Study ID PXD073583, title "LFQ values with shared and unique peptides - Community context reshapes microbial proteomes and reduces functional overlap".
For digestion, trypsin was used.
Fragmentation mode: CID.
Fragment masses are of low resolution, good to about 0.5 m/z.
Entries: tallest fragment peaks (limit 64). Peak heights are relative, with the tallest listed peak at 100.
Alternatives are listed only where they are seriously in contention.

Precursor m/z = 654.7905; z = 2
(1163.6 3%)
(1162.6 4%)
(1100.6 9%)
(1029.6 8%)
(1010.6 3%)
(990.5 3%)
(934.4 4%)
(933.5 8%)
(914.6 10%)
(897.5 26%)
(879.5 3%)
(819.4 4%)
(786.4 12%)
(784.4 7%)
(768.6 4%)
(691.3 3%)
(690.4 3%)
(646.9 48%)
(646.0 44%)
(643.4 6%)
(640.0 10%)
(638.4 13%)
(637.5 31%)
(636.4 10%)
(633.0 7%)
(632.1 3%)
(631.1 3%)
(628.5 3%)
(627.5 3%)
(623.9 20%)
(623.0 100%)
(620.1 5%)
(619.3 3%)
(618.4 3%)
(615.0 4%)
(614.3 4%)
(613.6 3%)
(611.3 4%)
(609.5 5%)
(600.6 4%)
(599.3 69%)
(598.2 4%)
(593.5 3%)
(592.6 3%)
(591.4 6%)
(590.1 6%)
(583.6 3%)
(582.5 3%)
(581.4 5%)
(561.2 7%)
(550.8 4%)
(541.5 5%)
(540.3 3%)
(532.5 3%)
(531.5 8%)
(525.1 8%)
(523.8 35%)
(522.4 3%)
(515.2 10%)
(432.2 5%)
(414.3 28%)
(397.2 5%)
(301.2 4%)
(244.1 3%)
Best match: M[Oxidation]DLNEEEREK, probability 0.99
Modified residues: oxidation on M1; Molecular formula: C51H85N15O23S; Calculated mass: 1307.5663 Da; Precursor error: +0.1 ppm; Backbone bonds with an ion: 7 of 9; Order taken from the database: M1-D2, R8-E9
Fragment assignments: y3-H2O 414.3; y3 432.2; y8-H2O^2 or y8-NH3^2 515.2; y8^2 523.8; y4 561.2; b5 619.3; prec-H2O^2 646.0; y5 690.4; y6 819.4; y7 933.5; y7+i 934.4; b9 1162.6; b9+i 1163.6